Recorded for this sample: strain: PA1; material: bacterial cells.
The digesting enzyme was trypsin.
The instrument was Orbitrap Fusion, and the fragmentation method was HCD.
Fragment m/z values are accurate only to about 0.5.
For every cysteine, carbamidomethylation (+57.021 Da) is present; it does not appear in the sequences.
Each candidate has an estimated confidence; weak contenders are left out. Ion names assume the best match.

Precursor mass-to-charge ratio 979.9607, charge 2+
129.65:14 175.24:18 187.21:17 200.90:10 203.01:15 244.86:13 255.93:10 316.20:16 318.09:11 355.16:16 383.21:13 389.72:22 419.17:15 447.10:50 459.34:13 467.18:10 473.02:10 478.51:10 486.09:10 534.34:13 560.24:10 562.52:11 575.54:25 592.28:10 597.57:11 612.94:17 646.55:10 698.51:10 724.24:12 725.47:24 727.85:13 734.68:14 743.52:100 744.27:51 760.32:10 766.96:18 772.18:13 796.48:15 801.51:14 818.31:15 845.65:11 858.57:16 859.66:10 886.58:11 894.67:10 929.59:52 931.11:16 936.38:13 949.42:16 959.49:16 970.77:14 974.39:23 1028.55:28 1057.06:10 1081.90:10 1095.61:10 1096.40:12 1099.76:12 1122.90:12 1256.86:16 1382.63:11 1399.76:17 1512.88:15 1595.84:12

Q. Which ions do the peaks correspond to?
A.
* 575.54 = y5
* 646.55 = y6
* 743.52 = y7
* 858.57 = y8
* 929.59 = y9
* 1028.55 = y10
* 1099.76 = y11
* 1399.76 = y14
* 1512.88 = y15
* 203.01 = b2
* 318.09 = b3
* 447.10 = b4
* 560.24 = b5
* 725.47 = y7-H2O
* 419.17 = a4
* 175.24 = y1 or a2
* 859.66 = y8 M+1

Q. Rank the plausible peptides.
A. MADEIANDAVADPAGELTR [99%]